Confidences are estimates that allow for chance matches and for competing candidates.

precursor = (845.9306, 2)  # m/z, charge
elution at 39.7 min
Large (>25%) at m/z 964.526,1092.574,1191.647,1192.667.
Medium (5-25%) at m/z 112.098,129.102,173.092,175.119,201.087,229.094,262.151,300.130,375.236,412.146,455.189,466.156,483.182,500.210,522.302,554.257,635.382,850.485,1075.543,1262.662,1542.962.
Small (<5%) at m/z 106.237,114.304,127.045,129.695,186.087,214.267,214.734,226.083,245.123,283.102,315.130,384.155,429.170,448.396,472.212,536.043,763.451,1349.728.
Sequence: AENNAVQNSQIFISR
How sure: 99%
Elemental formula: C71H115N23O25
Precursor mass error: +1.9 ppm
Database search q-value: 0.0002
Protein: Membrane protein insertase YidC (yidC, S6A9A8)
Stretches of unproven order: A1-E2
What each peak is:
- 173.092: a2+
- 175.119: y1+
- 186.087: internal NA
- 201.087: b2+
- 229.094: internal NN
- 245.123: y2-NH3+
- 262.151: y2+
- 300.130: internal NNA
- 315.130: b3+
- 375.236: y3+
- 412.146: b4-NH3+
- 429.170: b4+
- 472.212: a5+
- 483.182: b5-NH3+
- 500.210: b5+
- 522.302: y4+
- 635.382: y5+
- 763.451: y6+
- 850.485: y7+
- 964.526: y8+
- 1075.543: y9-NH3+
- 1092.574: y9+
- 1191.647: y10+

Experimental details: Conditions of this sample: organism: Treponema pedis; material: cell pellet. The protease here was trypsin. Analysis was carried out on Q Exactive.